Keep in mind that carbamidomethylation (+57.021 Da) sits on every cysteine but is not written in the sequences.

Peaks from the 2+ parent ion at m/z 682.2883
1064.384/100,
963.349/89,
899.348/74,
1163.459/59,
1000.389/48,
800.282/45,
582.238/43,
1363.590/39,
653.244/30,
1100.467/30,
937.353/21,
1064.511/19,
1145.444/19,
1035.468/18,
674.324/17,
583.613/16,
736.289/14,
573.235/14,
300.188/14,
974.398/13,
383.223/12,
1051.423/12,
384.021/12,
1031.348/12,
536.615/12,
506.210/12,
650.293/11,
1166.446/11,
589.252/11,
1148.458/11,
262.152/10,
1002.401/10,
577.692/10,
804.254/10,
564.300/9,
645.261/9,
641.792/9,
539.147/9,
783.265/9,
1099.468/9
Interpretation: SIVTYM[Oxidation]M[Oxidation]EDSR - confident, 99%
Mods: oxidation on M6 and oxidation on M7
Chemical formula: C55H90N14O22S2
Calculated monoisotopic mass: 1362.5796 Da
Error: -12.8 ppm
Matched intensity: 68%
Backbone bonds with an ion: 7 of 10
Neutral mass: 1362.562 Da
Annotated peaks: 262.15: y2+; 506.21: y4+; 653.24: y5+; 800.28: y6+; 963.35: y7+; 1064.38: y8+; 1163.46: y9+; 582.24: y9++; 300.19: b3+; 564.30: b5+; 589.25: y5-CH4SO+; 736.29: y6-CH4SO+; 783.27: y6-NH3+; 899.35: y7-CH4SO+; 1000.39: y8-CH4SO+; 1099.47: y9-CH4SO+; 1145.44: y9-H2O+; 573.24: y9-H2O++; 383.22: b4-H2O+; 650.29: precursor-CH4SO++

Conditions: Digestion enzyme: trypsin. Recorded on timsTOF Pro.